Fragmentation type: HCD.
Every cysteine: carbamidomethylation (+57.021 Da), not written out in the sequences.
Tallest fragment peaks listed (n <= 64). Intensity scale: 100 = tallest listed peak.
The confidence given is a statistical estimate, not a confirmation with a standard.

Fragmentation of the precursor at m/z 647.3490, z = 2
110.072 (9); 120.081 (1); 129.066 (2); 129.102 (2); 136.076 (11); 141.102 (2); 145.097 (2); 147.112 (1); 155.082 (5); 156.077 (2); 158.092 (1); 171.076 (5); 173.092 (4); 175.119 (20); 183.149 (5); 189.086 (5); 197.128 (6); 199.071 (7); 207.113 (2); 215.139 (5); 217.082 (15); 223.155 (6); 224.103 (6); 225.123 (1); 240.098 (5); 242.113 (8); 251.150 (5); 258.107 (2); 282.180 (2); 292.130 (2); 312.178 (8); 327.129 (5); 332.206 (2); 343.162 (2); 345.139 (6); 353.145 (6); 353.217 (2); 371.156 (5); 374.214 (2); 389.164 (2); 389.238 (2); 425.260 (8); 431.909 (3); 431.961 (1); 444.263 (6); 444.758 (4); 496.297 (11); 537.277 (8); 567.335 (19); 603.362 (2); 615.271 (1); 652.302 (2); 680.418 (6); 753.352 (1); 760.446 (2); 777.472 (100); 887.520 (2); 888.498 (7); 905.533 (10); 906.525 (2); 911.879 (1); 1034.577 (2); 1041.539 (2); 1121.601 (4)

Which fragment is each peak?
y1 +R 175.119, y2 +H 312.178, y3 +L 425.260, y4 +A 496.297, y5 +A 567.335, y6 +I 680.418, y7 +P 777.472, y7++ 389.238, y8 +Q 905.533, y9 +E 1034.577, y10 +S 1121.601, b2 +AT 173.092, b4 +SE 389.164, y1-NH3 158.092, y7-NH3 760.446, y8-NH3 888.498, y8-NH3++ 444.758, b2-H2O 155.082, b3-H2O 242.113, b4-H2O 371.156, a2 145.097, int(TS-H2O) 171.076, int(TS) 189.086, int(SE-H2O) 199.071, int(SE) 217.082, int(LH-CO) 223.155, int(EQ-H2O) 240.098, int(LH) 251.150, int(EQ) 258.107, int(PIA) 282.180, int(SEQ-H2O) 327.129, int(SEQ) 345.139, int(PIAA) 353.217, int(PIAALH) 603.362, H immonium 110.072

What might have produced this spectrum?
  ATSEQPIAALHR (99%)

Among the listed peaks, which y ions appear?
y1, y2, y3, y4, y5, y6, y7, y8, y9 and y10.

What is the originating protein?
Serine--tRNA ligase, cytoplasmic (SARS1, P49591), residues 270 to 281.